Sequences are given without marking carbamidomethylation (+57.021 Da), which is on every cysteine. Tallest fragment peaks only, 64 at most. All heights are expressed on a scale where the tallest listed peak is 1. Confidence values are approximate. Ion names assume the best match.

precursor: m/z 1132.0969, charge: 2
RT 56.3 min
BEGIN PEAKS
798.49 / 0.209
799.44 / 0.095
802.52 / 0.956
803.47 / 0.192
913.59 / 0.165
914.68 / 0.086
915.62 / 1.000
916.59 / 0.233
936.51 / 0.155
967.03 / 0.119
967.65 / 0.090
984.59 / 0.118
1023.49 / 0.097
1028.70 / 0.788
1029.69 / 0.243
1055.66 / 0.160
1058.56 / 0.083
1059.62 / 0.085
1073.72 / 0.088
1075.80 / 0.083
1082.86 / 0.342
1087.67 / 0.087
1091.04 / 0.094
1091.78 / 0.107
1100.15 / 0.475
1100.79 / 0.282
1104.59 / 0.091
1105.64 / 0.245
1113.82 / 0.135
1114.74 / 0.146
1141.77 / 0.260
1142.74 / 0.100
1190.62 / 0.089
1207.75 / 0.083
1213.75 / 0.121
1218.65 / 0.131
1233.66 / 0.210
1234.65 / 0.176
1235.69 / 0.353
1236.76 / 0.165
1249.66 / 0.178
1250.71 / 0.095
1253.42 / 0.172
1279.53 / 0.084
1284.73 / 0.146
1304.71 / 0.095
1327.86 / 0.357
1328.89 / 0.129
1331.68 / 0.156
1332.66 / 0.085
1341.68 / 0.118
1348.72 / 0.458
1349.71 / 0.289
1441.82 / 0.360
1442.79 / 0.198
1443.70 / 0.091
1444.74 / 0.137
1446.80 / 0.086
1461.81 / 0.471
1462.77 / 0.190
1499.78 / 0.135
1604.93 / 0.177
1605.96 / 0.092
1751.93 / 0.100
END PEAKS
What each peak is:
802.52 → y8
915.62 → y9 +I
1028.70 → y10 +I
1141.77 → y11 +L
1327.86 → y12 +W
1441.82 → y13 +N
1604.93 → y14 +Y
1751.93 → y15 +M(ox)
1082.86 → y19++
936.51 → b8
1235.69 → b10 +WL
1348.72 → b11 +I
1461.81 → b12 +I
1104.59 → b9-H2O
1105.64 → b9-NH3
1218.65 → b10-NH3
1331.68 → b11-NH3
1444.74 → b12-NH3
803.47 → y8 iso1
916.59 → y9 iso1
1029.69 → y10 iso1
1142.74 → y11 iso1
1236.76 → b10 iso1
1328.89 → y12 iso1
1332.66 → b11-NH3 iso1
1349.71 → b11 iso1
1442.79 → y13 iso1
1462.77 → b12 iso1
1605.96 → y14 iso1
Suggested sequence: VPLSDM(ox)YNWLIIGNTQALAK [90%]
Mods: oxidation on M6
Precursor mass error: +3.3 ppm
Backbone bonds with an ion: 9 of 19
Source protein: Peptidase C1A papain C-terminal domain-containing protein (CHLRE_01g010832v5, A0A2K3E5G0)
Taxon: Chlamydomonas reinhardtii
Order taken from the database: P2-D5, G13-K20

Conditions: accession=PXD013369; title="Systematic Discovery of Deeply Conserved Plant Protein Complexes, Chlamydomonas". The sample derives from Chlamydomonas reinhardtii. Conditions of this sample: run type: fraction series; material: whole cells; fraction: 50. Digestion was done with trypsin. Peptide fragmentation: CID. MS2 resolution: low (0.5 m/z tolerance).